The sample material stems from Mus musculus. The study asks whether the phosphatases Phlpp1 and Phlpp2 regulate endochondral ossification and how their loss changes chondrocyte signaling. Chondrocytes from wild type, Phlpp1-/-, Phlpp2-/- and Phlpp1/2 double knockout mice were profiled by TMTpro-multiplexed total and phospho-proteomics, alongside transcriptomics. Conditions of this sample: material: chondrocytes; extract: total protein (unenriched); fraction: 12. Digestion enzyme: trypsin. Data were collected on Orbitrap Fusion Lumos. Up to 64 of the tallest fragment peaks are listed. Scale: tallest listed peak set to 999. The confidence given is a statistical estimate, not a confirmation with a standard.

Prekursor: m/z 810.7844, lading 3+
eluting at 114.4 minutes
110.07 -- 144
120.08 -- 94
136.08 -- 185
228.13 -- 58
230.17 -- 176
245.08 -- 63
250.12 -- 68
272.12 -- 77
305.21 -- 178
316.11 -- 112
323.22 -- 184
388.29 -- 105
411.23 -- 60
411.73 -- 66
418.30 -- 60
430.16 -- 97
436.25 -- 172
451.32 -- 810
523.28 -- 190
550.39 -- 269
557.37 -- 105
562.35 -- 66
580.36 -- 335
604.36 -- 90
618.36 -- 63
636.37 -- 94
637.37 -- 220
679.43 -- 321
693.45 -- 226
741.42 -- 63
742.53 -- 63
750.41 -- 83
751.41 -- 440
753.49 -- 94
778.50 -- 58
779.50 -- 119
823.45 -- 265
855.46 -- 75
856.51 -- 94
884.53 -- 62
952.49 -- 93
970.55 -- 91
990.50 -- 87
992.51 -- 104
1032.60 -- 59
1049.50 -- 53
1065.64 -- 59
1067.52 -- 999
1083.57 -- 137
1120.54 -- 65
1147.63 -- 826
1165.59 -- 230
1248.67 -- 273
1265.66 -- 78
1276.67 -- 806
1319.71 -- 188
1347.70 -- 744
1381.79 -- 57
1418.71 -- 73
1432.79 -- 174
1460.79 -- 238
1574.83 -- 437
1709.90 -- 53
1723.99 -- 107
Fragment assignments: 136.08 [Y immonium], 228.13 [internal LN], 245.08 [internal DE], 305.21 [tag ion], 316.11 [internal DEA], 451.32 [y1], 557.37 [b2-NH3], 562.35 [y2-H2O], 580.36 [y2], 693.45 [y3], 753.49 [b4-NH3], 856.51 [y4], 884.53 [b5-NH3], 970.55 [y5], 1032.60 [b6], 1147.63 [b7], 1248.67 [a8], 1276.67 [b8], 1319.71 [a9], 1347.70 [b9], 1432.79 [a10], 1460.79 [b10], 1574.83 [b11]
Call: (tmtpro)-RLPVMMDEALNYLEK(tmtpro) [99%]
Precursor error: +0.2 ppm; Intensity explained: 51%; Cleavages seen: 9 of 14; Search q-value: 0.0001; From protein: Dolichyl-phosphate beta-glucosyltransferase (Alg5, Q9DB25); Protein positions: 79-93; Residues whose order the peaks leave open: R1-M6